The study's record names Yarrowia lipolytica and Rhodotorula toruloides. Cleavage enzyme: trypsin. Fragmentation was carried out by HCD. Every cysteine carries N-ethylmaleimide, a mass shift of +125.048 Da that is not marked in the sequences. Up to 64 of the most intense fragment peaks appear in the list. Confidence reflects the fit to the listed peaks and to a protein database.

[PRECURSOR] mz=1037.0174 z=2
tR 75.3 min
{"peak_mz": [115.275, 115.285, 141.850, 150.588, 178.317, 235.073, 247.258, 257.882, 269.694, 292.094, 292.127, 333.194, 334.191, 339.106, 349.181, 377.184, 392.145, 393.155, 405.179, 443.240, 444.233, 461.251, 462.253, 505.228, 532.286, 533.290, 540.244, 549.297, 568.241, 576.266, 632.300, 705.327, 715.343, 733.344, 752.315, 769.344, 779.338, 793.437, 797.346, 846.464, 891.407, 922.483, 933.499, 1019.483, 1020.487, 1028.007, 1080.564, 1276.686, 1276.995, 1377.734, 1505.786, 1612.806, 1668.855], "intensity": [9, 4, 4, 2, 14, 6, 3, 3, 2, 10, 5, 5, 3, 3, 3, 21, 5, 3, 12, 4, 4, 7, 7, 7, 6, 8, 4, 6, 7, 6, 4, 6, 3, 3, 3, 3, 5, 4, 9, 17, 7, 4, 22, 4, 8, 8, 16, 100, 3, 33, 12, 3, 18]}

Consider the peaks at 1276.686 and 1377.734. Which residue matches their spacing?
A difference of 101.048 is observed; it matches threonine (T), residue mass 101.048.

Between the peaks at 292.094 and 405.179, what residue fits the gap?
Peak-to-peak difference 113.085; matches leucine or isoleucine (L/I), residue mass 113.084.

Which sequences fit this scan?
SM[Oxidation]GIYQTPVFSPSLSLSSR, probability 0.99

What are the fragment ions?
349.181 y3+ +SSR
549.297 y5+ +SL
846.464 y8+ +PSL
933.499 y9+ +S
1080.564 y10+ +F
1276.686 y12+ +PV
1377.734 y13+ +T
1505.786 y14+ +Q
1668.855 y15+ +Y
235.073 b2+ +SM[Oxidation]
292.094 b3+ +G
405.179 b4+ +I
568.241 b5+ +Y
797.346 b7+ +QT
632.300 b6-CH4SO+
733.344 b7-CH4SO+
779.338 b7-H2O+
377.184 a4+
540.244 a5+
1028.007 precursor-H2O++
292.127 int YQ